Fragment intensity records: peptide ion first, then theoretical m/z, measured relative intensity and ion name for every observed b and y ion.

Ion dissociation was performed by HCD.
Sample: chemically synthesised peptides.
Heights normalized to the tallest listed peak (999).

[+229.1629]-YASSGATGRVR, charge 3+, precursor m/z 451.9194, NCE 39
[
> 175.119 999 <y1>
> 215.648 20 <y3^2>
> 244.159 40 <y4^2>
> 274.187 150 <y2>
> 294.682 80 <y5^2>
> 330.201 40 <y6^2>
> 358.712 80 <y7^2>
> 393.234 669 <b1>
> 402.228 80 <y8^2>
> 430.288 20 <y3>
> 445.744 140 <y9^2>
> 464.271 509 <b2>
> 481.262 270 <y10^2>
> 487.310 110 <y4>
> 540.785 140 <b9^2>
> 551.303 390 <b3>
> 588.358 110 <y5>
> 638.335 220 <b4>
> 659.395 30 <y6>
> 695.356 480 <b5>
> 716.416 110 <y7>
> 766.393 120 <b6>
> 803.448 100 <y8>
> 867.441 20 <b7>
> 890.480 120 <y9>
> 924.462 20 <b8>
> 961.517 120 <y10>
]

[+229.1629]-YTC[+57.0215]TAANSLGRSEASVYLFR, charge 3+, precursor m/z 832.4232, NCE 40
[
> 175.119 999 <y1>
> 322.187 160 <y2>
> 393.234 300 <b1>
> 435.271 80 <y3>
> 494.281 180 <b2>
> 598.335 160 <y4>
> 654.312 190 <b3>
> 697.403 80 <y5>
> 699.380 50 <y12^2>
> 712.861 50 <b11^2>
> 742.896 60 <y13^2>
> 755.360 330 <b4>
> 756.377 80 <b12^2>
> 784.435 180 <y6>
> 820.899 190 <b13^2>
> 826.397 500 <b5>
> 855.472 360 <y7>
> 870.955 110 <y16^2>
> 897.434 360 <b6>
> 899.933 609 <b15^2>
> 921.479 90 <y17^2>
> 949.467 280 <b16^2>
> 984.515 190 <y8>
> 1001.494 100 <y18^2>
> 1011.477 200 <b7>
> 1030.999 280 <b17^2>
> 1052.018 220 <y19^2>
> 1071.547 450 <y9>
> 1098.509 190 <b8>
> 1161.075 160 <b19^2>
> 1211.593 60 <b9>
> 1268.614 250 <b10>
]

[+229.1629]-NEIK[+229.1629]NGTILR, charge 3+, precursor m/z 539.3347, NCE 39
[
> 175.119 959 <y1>
> 288.203 70 <y2>
> 344.213 130 <b1>
> 401.287 30 <y3>
> 472.302 250 <b4^2>
> 473.256 280 <b2>
> 502.335 30 <y4>
> 515.832 130 <y7^2>
> 529.324 110 <b5^2>
> 557.835 240 <b6^2>
> 559.356 100 <y5>
> 572.374 210 <y8^2>
> 586.340 310 <b3>
> 608.359 999 <b7^2>
> 636.896 120 <y9^2>
> 664.901 490 <b8^2>
> 673.399 100 <y6>
> 721.443 490 <b9^2>
]

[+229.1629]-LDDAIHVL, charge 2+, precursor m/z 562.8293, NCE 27
[
> 231.170 30 <y2>
> 368.229 80 <y3>
> 447.748 999 <b6^2>
> 458.281 10 <b2>
> 497.282 430 <b7^2>
> 552.350 10 <y5>
> 573.308 40 <b3>
> 644.345 40 <b4>
> 757.429 230 <b5>
> 894.488 30 <b6>
]

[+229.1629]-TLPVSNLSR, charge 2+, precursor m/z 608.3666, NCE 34
[
> 175.119 500 <y1>
> 262.151 70 <y2>
> 331.218 629 <b1>
> 375.235 60 <y3>
> 444.302 839 <b2>
> 576.310 80 <y5>
> 640.423 300 <b4>
> 727.455 170 <b5>
> 772.431 999 <y7>
> 841.498 370 <b6>
> 885.515 360 <y8>
> 954.582 120 <b7>
> 1041.614 160 <b8>
]

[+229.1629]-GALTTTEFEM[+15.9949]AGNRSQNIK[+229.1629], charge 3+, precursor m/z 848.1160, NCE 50
[
> 120.081 579 <Imm-F>
> 287.192 779 <b1>
> 358.229 999 <b2>
> 376.276 669 <y1>
> 471.313 689 <b3>
> 489.360 160 <y2>
> 572.361 380 <b4>
> 603.403 140 <y3>
> 673.408 230 <b5>
> 731.461 110 <y4>
> 774.456 190 <b6>
> 818.493 60 <y5>
> 903.498 310 <b7>
> 1050.567 70 <b8>
]

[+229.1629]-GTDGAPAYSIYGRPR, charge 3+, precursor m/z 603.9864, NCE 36
[
> 175.119 410 <y1>
> 272.172 170 <y2>
> 381.224 60 <y6^2>
> 388.239 80 <b2>
> 424.741 40 <y7^2>
> 428.273 30 <y3>
> 485.294 110 <y4>
> 503.266 270 <b3>
> 506.272 40 <y8^2>
> 560.288 330 <b4>
> 590.317 130 <y10^2>
> 631.325 999 <b5>
> 648.358 200 <y5>
> 654.346 130 <y12^2>
> 761.442 100 <y6>
> 799.415 350 <b7>
> 818.420 90 <b14^2>
> 848.474 170 <y7>
> 962.478 70 <b8>
> 1049.510 100 <b9>
> 1162.594 70 <b10>
]

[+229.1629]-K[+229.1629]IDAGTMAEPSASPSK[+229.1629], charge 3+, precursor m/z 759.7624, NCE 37
[
> 280.684 100 <y3^2>
> 294.218 40 <b1^2>
> 324.200 20 <y4^2>
> 350.760 30 <b2^2>
> 376.276 210 <y1>
> 403.234 20 <y6^2>
> 408.273 549 <b3^2>
> 443.792 50 <b4^2>
> 451.761 80 <y7^2>
> 463.308 150 <y2>
> 472.302 130 <b5^2>
> 522.826 589 <b6^2>
> 560.361 999 <y3>
> 587.428 120 <b1>
> 588.347 669 <b7^2>
> 623.865 649 <b8^2>
> 647.393 460 <y4>
> 688.386 569 <b9^2>
> 700.512 30 <b2>
> 718.430 220 <y5>
> 736.913 40 <b10^2>
> 780.429 40 <b11^2>
> 805.462 220 <y6>
> 815.539 170 <b3>
> 815.947 20 <b12^2>
> 886.576 40 <b4>
> 902.514 679 <y7>
> 943.598 60 <b5>
> 1031.557 50 <y8>
> 1044.645 100 <b6>
> 1102.594 40 <y9>
> 1175.686 100 <b7>
> 1246.723 110 <b8>
> 1375.766 190 <b9>
]

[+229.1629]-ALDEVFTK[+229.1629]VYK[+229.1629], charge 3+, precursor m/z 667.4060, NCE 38
[
> 301.207 839 <b1>
> 376.276 689 <y1>
> 414.291 320 <b2>
> 498.336 170 <y4^2>
> 529.318 999 <b3>
> 539.339 679 <y2>
> 548.860 260 <y5^2>
> 622.394 260 <y6^2>
> 638.407 440 <y3>
> 658.361 579 <b4>
> 671.929 190 <y7^2>
> 681.905 310 <b8^2>
> 731.440 170 <b9^2>
> 736.450 400 <y8^2>
> 757.429 300 <b5>
> 793.963 130 <y9^2>
> 812.971 70 <b10^2>
> 850.505 150 <y10^2>
> 904.498 130 <b6>
> 995.665 60 <y4>
> 1005.545 50 <b7>
> 1096.713 60 <y5>
> 1243.781 50 <y6>
]

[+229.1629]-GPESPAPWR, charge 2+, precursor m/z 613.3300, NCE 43
[
> 175.119 999 <y1>
> 287.192 500 <b1>
> 361.198 50 <y2>
> 384.244 40 <b2>
> 458.251 190 <y3>
> 513.287 350 <b3>
> 529.288 30 <y4>
> 600.319 480 <b4>
> 626.341 160 <y5>
> 697.372 60 <b5>
> 713.373 260 <y6>
> 768.409 330 <b6>
> 842.416 20 <y7>
> 939.468 80 <y8>
]

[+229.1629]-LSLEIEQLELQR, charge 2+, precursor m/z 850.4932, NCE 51
[
> 175.119 549 <y1>
> 303.178 100 <y2>
> 343.254 450 <b1>
> 416.262 160 <y3>
> 430.286 559 <b2>
> 543.370 320 <b3>
> 545.304 40 <y4>
> 658.388 20 <y5>
> 672.413 999 <b4>
> 785.497 220 <b5>
> 914.540 140 <b6>
> 1028.573 10 <y8>
> 1042.598 40 <b7>
]